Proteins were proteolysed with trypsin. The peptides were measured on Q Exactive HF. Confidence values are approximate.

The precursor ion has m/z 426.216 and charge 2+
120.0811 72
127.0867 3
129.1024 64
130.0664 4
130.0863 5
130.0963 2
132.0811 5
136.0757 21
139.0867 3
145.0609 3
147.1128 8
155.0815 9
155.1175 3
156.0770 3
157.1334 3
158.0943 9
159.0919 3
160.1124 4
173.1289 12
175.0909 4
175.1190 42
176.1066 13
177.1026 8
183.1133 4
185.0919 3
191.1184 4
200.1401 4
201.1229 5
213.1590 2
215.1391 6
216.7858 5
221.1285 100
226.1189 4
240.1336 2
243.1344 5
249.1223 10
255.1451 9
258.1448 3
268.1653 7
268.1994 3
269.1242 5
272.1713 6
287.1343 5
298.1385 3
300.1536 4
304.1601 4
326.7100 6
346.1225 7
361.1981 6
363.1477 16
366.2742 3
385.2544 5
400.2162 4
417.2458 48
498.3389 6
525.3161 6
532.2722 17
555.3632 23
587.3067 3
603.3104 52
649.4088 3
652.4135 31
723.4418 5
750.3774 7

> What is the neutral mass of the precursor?
Taking the proton mass 1.00728 off the m/z and then multiplying by 2 gives 850.417 Da.

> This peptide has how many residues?
Number of residues: 7.

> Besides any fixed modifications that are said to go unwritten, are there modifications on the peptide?
No.

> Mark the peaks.
175.1190 y1, 304.1601 y2, 417.2458 y3, 532.2722 y4, 603.3104 y5, 750.3774 y6, 249.1223 b2, 158.0943 y1-17, 287.1343 y2-17, 400.2162 y3-17, 221.1285 a2, 215.1391 int LE-28, 243.1344 int LE, 300.1536 int ADL, 120.0811 Imm-F

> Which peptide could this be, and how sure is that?
TFADLER
Match confidence: 0.99
Close rivals: none

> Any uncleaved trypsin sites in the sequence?
None.